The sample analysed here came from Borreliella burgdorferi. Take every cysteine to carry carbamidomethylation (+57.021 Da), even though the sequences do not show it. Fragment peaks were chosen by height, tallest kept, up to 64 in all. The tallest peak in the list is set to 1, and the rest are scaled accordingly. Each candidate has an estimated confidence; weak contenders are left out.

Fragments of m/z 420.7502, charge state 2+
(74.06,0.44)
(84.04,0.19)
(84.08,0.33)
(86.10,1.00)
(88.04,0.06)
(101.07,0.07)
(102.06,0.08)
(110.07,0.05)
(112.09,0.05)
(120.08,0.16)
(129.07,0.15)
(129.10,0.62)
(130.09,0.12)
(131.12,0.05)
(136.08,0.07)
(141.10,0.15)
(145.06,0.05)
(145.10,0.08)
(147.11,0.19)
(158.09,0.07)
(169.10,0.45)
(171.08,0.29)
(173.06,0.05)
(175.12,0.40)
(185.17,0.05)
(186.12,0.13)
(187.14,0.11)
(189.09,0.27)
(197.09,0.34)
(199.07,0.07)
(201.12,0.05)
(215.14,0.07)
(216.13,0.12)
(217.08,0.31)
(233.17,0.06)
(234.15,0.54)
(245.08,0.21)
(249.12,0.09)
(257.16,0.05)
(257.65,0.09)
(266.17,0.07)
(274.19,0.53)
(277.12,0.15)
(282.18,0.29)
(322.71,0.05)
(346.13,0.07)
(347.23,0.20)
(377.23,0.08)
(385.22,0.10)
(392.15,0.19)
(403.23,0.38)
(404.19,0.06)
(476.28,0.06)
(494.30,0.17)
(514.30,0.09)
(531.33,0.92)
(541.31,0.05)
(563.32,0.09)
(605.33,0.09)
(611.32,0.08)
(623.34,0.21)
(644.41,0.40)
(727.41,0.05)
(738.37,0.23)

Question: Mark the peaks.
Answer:
- Imm-Q-NH3, 84.04
- Imm-K-NH3, 84.08
- Imm-L/I, 86.10
- Imm-Q, 101.07
- y1-H2O, 129.10
- y1-NH3, 130.09
- y1, 147.11
- a2, 169.10
- b2, 197.09
- y2-NH3, 201.12
- internal GKA, 257.16
- y5-NH3++, 257.65
- y5++, 266.17
- a3, 282.18
- y6++, 322.71
- internal QGKA, 385.22
- y5-NH3, 514.30
- y5, 531.33
- y6, 644.41

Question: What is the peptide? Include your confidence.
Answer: (ac)-GPLQGKAK, 99%